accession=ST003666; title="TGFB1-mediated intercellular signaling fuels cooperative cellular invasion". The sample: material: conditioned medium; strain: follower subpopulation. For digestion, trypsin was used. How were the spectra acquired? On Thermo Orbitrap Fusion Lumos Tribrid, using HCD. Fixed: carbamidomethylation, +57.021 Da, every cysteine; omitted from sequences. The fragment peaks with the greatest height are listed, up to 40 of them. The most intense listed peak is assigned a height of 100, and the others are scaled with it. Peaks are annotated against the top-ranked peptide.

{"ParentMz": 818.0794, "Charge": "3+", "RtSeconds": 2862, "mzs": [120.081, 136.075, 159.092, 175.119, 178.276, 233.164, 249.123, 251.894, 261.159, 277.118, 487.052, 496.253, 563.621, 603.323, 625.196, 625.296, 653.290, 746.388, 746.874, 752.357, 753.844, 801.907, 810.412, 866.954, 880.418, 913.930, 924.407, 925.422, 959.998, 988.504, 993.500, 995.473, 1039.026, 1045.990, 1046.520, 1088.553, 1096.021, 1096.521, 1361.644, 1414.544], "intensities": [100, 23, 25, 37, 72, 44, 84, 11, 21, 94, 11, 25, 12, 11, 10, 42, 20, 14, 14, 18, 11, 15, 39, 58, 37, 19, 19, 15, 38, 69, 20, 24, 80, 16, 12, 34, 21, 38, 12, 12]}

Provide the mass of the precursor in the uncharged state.
Result 2451.216 Da; calc: (m/z − 1.00728) × 3.

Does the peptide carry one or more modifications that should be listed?
No, none to report.

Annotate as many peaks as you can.
y_1 +R at 175.119 | y_4 +GTY at 496.253 | y_5 +E at 625.296 | y_8 +PSD at 924.407 | y_13^2 at 746.388 | y_14^2 +Q at 810.412 | y_15^2 +L at 866.954 | y_16^2 +W at 959.998 | y_17^2 +G at 988.504 | y_18^2 +T at 1039.026 | y_19^2 +V at 1088.553 | b_2 +FE at 277.118 | y_12-17 at 1361.644 | y_14-17^2 at 801.907 | a_2 at 249.123 | F immonium at 120.081 | Y immonium at 136.075 | W immonium at 159.092

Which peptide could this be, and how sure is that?
- FEVTGWLQIQAVRPSDEGTYR - 99%

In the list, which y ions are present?
y1, y4, y5, y8, y13, y14, y15, y16, y17, y18 and y19.

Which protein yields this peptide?
Kazal-type serine protease inhibitor domain-containing protein 1 (KAZALD1, Q96I82), residues 232 to 252.

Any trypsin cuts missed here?
None present.